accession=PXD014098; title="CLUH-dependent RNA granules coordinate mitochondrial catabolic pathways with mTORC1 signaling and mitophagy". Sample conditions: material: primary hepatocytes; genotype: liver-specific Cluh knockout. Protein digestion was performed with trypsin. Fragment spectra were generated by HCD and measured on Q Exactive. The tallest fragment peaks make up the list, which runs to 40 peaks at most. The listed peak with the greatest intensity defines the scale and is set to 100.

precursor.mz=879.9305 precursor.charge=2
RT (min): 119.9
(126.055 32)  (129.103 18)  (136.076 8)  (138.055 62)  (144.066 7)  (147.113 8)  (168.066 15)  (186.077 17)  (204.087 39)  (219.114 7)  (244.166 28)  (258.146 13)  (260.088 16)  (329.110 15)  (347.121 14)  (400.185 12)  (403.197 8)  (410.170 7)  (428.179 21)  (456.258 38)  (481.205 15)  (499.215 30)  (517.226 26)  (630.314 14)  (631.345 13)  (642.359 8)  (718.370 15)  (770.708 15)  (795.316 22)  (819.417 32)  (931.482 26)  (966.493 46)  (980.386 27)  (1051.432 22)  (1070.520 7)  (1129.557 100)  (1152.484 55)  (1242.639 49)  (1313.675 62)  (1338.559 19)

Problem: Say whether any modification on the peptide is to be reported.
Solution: No modifications to list.

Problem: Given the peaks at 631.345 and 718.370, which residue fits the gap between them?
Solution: Between the peaks lies a gap of 87.025, matching serine (S), for which the residue mass is 87.032.

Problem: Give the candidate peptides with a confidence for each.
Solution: SGDSVAIYFTSGTTGAPK
Assignment confidence: 0.99
Competing matches: none in contention

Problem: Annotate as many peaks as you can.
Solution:
1129.557	y11
1313.675	y13
1242.639	y12
966.493	y10
819.417	y9
499.215	b6-H2O
244.166	y2
517.226	b6
428.179	b5-H2O
129.103	y1-H2O
260.088	b3
329.110	b4-H2O
718.370	y8
630.314	b7
347.121	b4
631.345	y7
258.146	internal-SVA
136.076	imm Y
147.113	y1

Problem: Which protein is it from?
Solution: Acyl-coenzyme A synthetase ACSM5, mitochondrial (Acsm5, Q8BGA8), residues 220 to 237.

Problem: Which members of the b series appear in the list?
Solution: b3, b4, b6 and b7.